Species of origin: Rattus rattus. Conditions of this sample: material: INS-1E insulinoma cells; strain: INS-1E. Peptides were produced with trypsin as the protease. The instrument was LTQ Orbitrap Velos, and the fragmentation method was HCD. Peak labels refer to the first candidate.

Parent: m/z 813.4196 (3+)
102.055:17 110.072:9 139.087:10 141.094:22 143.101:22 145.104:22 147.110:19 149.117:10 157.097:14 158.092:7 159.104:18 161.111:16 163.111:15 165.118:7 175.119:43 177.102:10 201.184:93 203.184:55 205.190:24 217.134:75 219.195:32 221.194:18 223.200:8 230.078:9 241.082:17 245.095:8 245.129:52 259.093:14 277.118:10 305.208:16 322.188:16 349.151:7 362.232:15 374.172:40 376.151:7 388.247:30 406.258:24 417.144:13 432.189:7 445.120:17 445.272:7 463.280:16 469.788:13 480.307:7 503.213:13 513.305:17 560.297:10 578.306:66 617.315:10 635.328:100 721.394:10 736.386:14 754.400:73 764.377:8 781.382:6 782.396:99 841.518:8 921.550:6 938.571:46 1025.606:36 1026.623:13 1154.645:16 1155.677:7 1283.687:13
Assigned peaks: imm. E (102.055), y1-NH3 (158.092), y1 (175.119), int(GDG) (230.078), tag ion (305.208), y2 (322.188), int(PFE) (374.172), b1 (406.258), b2-H2O (445.272), b2 (463.280), y5^2 (469.788), int(PFEE) (503.213), y6^2 (513.305), b3-H2O (560.297), b3 (578.306), b4-H2O (617.315), b4 (635.328), a5 (754.400), b5 (782.396), y4 (841.518), y5-NH3 (921.550), y5 (938.571), y6 (1025.606), y6 iso1 (1026.623), y7 (1154.645), y8 (1283.687)
Candidate peptides:
1. (itraq8)-TGDGFPFEEESPSK(itraq8)FR: 99%
Calculated monoisotopic mass: 2437.2375 Da
Error: -0.2 ppm
Share of listed intensity explained: 50%
Backbone bonds with an ion: 12 of 15
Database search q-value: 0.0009
Protein match: DNA helicase B (Helb, D4AAN8)
Position in protein: 1018-1033
Neutral mass: 2437.237 Da
Stretches of unproven order: P6-E8, S13-K14